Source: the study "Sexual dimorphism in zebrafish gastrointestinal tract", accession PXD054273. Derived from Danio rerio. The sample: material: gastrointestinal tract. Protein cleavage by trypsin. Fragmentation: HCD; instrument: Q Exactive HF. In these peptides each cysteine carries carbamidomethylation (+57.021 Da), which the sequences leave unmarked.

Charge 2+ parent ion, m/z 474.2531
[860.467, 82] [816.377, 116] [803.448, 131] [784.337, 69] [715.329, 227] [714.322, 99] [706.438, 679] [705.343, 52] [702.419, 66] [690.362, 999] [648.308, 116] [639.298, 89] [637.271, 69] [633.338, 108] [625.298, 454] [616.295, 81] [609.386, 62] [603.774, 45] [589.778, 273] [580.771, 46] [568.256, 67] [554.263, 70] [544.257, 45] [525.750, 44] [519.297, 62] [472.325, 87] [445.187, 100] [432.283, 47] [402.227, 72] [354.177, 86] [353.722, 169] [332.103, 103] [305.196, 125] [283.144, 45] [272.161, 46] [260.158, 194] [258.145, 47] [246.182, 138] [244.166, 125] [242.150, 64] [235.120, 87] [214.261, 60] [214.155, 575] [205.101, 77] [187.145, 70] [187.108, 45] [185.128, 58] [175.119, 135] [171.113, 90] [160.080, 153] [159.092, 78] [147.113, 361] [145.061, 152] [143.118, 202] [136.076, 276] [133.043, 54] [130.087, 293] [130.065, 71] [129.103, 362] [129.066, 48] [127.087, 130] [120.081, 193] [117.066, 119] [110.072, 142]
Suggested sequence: SGLGNCLVK (confidence 0.99)
Formula: C39H70N12O13S
Monoisotopic mass: 946.4906 Da
Error: +1.1 ppm
From protein: ADP/ATP translocase (slc25a5, Q8JHI0)
Species: Danio rerio
Peptide ends: one end was not made by the enzyme
Assigned peaks: a2 at 117.066, y1-H2O at 129.103, y1-NH3 at 130.087, immonium C(cam) at 133.043, b2 at 145.061, y1 at 147.113, y2 at 246.182, b3 at 258.145, internal-GNC at 332.103, y7(2+) at 402.227, internal-LGNC at 445.187, y4 at 519.297, y5 at 633.338, y6 at 690.362, y7 at 803.448, y8 at 860.467